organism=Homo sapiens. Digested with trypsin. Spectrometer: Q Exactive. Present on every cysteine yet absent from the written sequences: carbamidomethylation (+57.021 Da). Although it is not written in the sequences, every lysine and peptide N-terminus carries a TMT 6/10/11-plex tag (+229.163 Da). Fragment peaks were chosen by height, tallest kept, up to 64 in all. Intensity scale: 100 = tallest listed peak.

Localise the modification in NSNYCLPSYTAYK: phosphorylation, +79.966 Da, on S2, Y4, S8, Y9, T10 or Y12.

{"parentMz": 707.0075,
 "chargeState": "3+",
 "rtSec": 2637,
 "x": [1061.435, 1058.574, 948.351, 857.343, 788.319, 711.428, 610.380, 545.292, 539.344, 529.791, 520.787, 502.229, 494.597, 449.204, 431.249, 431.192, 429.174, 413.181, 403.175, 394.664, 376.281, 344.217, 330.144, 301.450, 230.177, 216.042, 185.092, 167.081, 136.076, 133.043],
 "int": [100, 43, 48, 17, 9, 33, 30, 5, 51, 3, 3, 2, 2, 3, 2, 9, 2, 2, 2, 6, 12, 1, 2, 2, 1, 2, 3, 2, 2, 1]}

Ion evidence (b(2)+ at 431.249 and b(3)+ at 545.292) fits Y4, not S2. b(5)+ at 948.351, y(7)+ at 1058.574 and b(6)+ at 1061.435: consistent with Y4, not with S8. Ion evidence (b(5)+ at 948.351, y(7)+ at 1058.574 and b(6)+ at 1061.435) fits Y4, not Y9. Answer: Y4 (NSNY[Phospho]CLPSYTAYK).

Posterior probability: 99%
Annotation: 1061.435 (b(6)+), 539.344 (y(2)+), 948.351 (b(5)+), 1058.574 (y(7)+), 711.428 (y(4)+), 610.380 (y(3)+), 376.281 (y(1)+), 788.319 (b(4)+), 545.292 (b(3)+), 529.791 (y(7)++), 449.204 (int. PSYT), 520.787 (y(7)-H2O++), 185.092 (int. PS), 136.076 (imm(Y)), 216.042 (imm(Y(ph))), 431.249 (b(2)+), 167.081 (int. PS-H2O), 344.217 (b(1)+), 133.043 (imm(C(cam)))